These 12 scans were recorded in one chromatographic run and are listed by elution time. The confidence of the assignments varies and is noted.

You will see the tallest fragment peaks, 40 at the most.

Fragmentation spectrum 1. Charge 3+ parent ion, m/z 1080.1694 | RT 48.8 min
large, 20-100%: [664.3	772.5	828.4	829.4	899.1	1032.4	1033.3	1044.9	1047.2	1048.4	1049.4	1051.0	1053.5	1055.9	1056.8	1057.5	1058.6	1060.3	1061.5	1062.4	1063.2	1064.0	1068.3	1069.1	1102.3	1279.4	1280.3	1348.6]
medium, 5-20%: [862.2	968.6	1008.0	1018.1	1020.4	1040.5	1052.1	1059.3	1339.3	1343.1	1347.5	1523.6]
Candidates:
* QGSTAVHPQEATQSSWQEEVTQGPHSFQR selected as M+1: 50%
* none of these: 50%
Peak labels: 664.3 b7-NH3 | 828.4 y7 | 829.4 y7 M+1 | 899.1 y23(3+) | 1032.4 b19-H2O(2+) | 1040.5 y9-NH3 | 1057.5 y9 | 1058.6 y9 M+1 | 1102.3 y19(2+) | 1279.4 y22(2+) | 1347.5 y23(2+)

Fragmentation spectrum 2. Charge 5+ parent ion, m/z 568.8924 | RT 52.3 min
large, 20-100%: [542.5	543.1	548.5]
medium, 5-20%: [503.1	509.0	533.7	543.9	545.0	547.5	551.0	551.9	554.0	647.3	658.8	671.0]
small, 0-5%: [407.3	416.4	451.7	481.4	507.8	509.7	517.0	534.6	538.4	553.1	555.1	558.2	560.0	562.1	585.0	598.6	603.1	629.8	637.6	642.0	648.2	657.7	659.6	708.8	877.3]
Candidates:
* [+57.0215]-LHHVSSLAWLDEHTLVTTSHDASVK: 15%
* LHH[+57.0215]VSSLAWLDEHTLVTTSHDASVK: 10%
* LH[+57.0215]HVSSLAWLDEHTLVTTSHDASVK: 10%
* none of these: 65%
Peak labels under the best match: 503.1 y14-H2O(3+) | 509.0 y14(3+) | 629.8 y12(2+) | 647.3 y17(3+) | 671.0 y18(3+)

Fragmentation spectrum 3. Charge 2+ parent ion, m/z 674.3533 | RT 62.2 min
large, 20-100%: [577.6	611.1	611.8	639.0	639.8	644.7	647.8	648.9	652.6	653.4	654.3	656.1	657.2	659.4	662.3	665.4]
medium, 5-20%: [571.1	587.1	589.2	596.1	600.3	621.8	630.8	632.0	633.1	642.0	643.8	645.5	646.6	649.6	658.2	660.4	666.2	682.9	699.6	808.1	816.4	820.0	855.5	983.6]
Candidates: no confident match

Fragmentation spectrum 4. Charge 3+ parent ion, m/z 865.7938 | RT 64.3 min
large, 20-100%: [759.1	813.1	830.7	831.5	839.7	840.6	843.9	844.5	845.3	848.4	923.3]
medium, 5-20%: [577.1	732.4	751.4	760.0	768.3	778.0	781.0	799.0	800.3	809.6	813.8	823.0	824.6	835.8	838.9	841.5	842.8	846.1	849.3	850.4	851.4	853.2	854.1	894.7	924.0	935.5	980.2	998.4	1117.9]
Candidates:
* SIC[+57.0215]YLLGQPEPLAPGTTLPAPDRK selected as M+1: 80%
* none of these: 20%
Peak labels: 577.1 y11(2+) | 732.4 b6-H2O | 799.0 b15(2+) or y22(3+) | 830.7 y16(2+) | 894.7 y17(2+) | 923.3 y18(2+) | 935.5 b8 | 998.4 y9 | 1117.9 y21(2+)

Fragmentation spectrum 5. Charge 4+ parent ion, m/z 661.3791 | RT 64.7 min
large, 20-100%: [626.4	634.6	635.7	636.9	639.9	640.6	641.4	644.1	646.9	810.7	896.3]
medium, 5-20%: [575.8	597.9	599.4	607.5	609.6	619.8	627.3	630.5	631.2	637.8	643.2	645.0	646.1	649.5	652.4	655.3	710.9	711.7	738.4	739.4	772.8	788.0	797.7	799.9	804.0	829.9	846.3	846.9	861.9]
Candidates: unidentified

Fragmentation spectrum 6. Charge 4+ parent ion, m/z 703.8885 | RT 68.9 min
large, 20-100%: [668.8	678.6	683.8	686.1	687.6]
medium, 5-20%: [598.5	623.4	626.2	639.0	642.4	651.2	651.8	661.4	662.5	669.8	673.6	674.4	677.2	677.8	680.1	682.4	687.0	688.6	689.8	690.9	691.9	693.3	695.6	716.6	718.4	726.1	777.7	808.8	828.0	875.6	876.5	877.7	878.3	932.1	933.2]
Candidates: unassigned

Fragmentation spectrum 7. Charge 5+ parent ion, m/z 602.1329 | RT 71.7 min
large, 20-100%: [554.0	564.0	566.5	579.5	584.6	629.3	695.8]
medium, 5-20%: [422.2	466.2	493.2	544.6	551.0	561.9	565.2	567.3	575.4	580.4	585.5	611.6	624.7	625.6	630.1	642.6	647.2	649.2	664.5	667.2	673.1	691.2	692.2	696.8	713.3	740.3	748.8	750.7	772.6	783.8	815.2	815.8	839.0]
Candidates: unknown

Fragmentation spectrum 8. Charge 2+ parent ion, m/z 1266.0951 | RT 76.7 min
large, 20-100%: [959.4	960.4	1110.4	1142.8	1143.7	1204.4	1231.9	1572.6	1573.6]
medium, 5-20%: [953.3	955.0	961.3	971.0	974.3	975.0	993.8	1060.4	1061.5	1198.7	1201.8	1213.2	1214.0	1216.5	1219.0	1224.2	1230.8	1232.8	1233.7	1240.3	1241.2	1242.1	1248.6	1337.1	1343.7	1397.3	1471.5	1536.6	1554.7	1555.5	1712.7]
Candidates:
* [+57.0215]-LSTNLSFSC[+57.0215]FEQTPPENSFLR: 35%
* none of these: 65%
Peak labels: 959.4 y8 | 960.4 y8 M+1 | 1060.4 y9 | 1343.7 b11 | 1471.5 b12 | 1554.7 b13-H2O | 1555.5 b13-NH3 | 1572.6 b13 | 1573.6 b13 M+1

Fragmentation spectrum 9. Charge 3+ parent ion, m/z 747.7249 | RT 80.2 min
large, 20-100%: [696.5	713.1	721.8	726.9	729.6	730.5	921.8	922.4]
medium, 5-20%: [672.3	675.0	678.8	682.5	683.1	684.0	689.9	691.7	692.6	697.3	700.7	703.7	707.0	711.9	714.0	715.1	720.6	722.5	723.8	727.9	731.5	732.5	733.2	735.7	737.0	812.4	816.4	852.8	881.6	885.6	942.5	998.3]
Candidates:
* TALIN[+0.9840]ADELPTDVASGEALLAR: 70%
* none of these: 30%
Peak labels: 707.0 y14(2+) | 729.6 y7 | 816.4 y8 | 885.6 b18(2+) | 922.4 y18(2+)

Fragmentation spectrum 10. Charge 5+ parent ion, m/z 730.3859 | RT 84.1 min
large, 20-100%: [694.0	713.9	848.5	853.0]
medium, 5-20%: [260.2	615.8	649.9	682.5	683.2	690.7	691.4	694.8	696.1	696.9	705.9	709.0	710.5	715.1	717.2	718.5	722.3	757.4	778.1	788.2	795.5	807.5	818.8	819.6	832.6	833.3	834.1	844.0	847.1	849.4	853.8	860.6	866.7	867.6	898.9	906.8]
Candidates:
* ALHYGREC[+57.0215]ANGYLELLDH[+57.0215]VLLTLQKPNPDLK: 15%
* [+57.0215]-ALHYGREC[+57.0215]ANGYLELLDHVLLTLQKPNPDLK: 5%
* ALHYGREC[+57.0215]ANGYLELLD[+57.0215]HVLLTLQKPNPDLK: 5%
* none of these: 75%
Peak labels under the best match: 260.2 y2 | 683.2 y6 | 690.7 y12(2+) | 696.9 b12(2+) | 807.5 y20(3+) | 832.6 b21(3+)

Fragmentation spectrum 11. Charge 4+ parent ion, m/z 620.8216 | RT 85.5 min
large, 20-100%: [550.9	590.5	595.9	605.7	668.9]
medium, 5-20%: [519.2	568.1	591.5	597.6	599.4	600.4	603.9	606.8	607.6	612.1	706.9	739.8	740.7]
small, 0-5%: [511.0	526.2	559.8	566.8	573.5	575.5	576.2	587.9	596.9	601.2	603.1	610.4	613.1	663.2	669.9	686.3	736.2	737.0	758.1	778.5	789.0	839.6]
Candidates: unassigned

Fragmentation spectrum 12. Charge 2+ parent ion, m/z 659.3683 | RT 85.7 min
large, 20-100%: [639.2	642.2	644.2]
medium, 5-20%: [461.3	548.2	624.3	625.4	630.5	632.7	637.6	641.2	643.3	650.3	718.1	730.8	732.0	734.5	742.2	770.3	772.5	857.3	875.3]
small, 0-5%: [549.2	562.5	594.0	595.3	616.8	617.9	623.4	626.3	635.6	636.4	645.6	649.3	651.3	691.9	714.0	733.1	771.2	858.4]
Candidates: unidentified

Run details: Proteins were cut into peptides with trypsin. Method used for fragmentation: CID. Low-resolution MS/MS; allow 0.5 m/z on fragment masses.